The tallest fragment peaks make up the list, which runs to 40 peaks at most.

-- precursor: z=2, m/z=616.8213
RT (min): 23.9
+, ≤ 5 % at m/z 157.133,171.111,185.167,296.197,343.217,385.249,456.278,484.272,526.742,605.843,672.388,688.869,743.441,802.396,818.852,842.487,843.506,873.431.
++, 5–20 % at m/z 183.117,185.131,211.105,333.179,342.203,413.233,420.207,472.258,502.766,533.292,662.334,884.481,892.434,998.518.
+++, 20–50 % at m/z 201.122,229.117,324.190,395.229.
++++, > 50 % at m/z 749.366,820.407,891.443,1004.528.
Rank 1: EVLAASEISGEK (confidence 99%)
PTMs: none; Molecular formula: C52H89N13O21; Neutral mass: 1231.628 Da; Order not fixed by the main ion series: E1-V2, G10-K12
Peak annotations:
333.179,y3
420.207,y4
533.292,y5
662.334,y6
749.366,y7
820.407,y8
891.443,y9
1004.528,y10
502.766,y10++
229.117,b2
342.203,b3
413.233,b4
484.272,b5
802.396,y8-H2O
873.431,y9-H2O
211.105,b2-H2O
324.190,b3-H2O
395.229,b4-H2O
201.122,a2
456.278,a5

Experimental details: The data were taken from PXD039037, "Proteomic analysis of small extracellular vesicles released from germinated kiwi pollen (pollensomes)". The sample under study is from Actinidia chinensis. Conditions of this sample: material: extracellular vesicles from pollen; treatment: germinated pollen; medium: germination medium (10% sucrose, boric acid, calcium nitrate). The proteins underwent trypsin digestion. The instrument used was TripleTOF 6600.